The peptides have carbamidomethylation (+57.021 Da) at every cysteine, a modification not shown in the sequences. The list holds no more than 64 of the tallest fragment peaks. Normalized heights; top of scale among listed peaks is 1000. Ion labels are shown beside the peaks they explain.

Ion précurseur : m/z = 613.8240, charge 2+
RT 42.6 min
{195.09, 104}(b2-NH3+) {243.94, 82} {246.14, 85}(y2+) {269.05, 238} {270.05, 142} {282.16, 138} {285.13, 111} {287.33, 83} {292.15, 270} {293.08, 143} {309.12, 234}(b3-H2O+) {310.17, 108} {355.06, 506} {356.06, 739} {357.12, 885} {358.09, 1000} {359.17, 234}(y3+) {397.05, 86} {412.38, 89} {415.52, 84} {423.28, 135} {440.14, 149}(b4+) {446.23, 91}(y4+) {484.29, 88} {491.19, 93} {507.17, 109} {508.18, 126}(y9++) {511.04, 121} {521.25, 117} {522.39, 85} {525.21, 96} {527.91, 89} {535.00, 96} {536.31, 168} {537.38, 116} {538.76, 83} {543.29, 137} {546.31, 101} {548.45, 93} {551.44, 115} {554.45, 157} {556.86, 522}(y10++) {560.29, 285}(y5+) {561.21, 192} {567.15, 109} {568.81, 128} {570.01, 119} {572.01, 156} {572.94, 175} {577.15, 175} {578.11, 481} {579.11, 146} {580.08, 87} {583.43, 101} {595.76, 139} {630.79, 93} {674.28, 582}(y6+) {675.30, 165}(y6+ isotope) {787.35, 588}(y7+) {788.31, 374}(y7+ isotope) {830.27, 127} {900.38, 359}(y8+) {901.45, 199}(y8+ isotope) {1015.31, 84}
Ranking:
1. NPDILNNSIAR [high]
Monoisotopic mass: 1225.6415 Da; Bonds covered: 9 of 10; From protein: Multidrug efflux transporter, RND family (PP_2019, Q88LB6); Residues: 552-562; Taxon: Pseudomonas putida; Precursor neutral mass: 1225.633 Da

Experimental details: Source organism: Pseudomonas putida KT2440. Sample conditions: strain: KT2440; material: PHA granules; medium: M63 nitrogen-limited minimal medium with 15 mM sodium octanoate; time: 24 hours; extract: glycerol gradient granule isolation. Protease: trypsin. Instrument: LTQ Orbitrap Velos (fragmentation by CID). Low-resolution MS/MS; allow 0.5 m/z on fragment masses.